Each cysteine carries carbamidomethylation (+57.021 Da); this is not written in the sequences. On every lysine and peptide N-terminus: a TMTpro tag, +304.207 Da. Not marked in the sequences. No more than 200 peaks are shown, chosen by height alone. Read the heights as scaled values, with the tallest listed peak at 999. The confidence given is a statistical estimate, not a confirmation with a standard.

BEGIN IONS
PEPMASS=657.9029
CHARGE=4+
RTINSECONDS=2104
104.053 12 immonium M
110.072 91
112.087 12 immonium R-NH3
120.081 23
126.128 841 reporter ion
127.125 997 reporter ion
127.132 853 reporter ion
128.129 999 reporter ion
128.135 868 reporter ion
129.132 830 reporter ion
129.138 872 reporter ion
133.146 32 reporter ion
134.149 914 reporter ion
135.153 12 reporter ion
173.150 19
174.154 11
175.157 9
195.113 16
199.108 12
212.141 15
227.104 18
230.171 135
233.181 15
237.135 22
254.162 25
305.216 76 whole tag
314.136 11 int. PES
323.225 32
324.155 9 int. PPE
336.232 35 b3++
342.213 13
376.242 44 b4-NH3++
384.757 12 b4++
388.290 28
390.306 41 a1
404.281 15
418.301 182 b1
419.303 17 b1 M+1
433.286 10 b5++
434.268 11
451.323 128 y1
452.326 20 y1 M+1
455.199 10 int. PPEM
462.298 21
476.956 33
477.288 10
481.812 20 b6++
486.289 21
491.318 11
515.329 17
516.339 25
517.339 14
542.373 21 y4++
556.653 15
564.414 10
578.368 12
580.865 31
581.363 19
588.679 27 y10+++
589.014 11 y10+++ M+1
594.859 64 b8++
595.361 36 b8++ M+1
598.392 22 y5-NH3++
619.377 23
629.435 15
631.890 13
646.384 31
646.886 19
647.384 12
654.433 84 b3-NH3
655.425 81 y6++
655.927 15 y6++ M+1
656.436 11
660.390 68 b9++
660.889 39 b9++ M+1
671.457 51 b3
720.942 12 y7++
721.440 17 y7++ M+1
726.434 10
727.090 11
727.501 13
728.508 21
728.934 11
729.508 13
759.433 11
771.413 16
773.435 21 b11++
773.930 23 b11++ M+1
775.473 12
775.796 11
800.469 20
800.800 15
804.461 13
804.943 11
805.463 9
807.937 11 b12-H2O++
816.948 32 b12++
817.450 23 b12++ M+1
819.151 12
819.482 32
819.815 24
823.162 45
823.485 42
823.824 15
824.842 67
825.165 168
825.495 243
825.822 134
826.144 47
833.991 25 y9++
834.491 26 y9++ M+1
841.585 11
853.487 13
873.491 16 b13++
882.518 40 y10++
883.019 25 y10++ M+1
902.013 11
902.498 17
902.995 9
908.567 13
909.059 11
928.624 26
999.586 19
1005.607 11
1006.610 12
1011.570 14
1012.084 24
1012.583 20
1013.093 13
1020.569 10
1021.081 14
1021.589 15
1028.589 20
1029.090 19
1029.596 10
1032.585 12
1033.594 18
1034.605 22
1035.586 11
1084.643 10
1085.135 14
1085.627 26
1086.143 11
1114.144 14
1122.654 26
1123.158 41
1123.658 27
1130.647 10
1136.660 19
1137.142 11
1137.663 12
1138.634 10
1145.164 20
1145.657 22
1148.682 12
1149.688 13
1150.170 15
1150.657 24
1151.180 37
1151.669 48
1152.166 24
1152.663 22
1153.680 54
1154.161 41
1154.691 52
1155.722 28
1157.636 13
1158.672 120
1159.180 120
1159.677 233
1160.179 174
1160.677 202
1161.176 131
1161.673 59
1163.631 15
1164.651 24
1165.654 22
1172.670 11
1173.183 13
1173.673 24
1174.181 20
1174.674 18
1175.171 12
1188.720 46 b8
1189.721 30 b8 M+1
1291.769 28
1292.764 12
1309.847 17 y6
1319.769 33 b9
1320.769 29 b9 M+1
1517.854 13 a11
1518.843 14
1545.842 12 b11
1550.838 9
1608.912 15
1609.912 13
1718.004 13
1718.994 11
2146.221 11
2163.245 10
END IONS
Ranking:
1) LPRPPPPEMPESLKK [99%]
Mods: only the fixed ones
Formula: C102[13C]21H205N23[15N]6O30S
Bonds covered: 11 of 14
Observed mass: 2627.582 Da
Residues the ladder does not order: P2-R3, P7-E8, P10-E11

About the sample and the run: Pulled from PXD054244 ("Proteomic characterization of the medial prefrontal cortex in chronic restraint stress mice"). Sample origin: Mus musculus. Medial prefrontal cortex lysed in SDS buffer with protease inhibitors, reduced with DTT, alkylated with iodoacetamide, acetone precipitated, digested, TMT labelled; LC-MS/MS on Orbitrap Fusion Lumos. Protease for the digest: trypsin. The instrument was Orbitrap Fusion Lumos.